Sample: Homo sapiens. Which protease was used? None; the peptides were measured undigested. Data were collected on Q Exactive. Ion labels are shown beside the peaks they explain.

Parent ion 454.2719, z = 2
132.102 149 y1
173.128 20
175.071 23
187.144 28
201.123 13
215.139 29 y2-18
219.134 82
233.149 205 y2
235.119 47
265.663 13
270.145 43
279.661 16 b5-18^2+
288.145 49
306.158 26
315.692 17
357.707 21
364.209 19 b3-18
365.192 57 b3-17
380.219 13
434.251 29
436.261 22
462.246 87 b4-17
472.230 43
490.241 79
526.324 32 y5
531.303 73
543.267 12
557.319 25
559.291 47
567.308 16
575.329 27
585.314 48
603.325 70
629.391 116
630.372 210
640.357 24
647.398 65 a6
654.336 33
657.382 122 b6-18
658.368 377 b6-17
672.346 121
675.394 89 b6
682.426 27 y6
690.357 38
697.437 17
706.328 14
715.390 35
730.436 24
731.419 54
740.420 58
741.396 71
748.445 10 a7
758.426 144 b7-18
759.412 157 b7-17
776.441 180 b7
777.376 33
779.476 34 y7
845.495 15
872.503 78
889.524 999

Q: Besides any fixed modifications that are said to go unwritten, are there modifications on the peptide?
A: No, none to report.

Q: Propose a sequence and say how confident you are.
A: QPRPPVTL
Probability correct: 99%
Runners-up: none found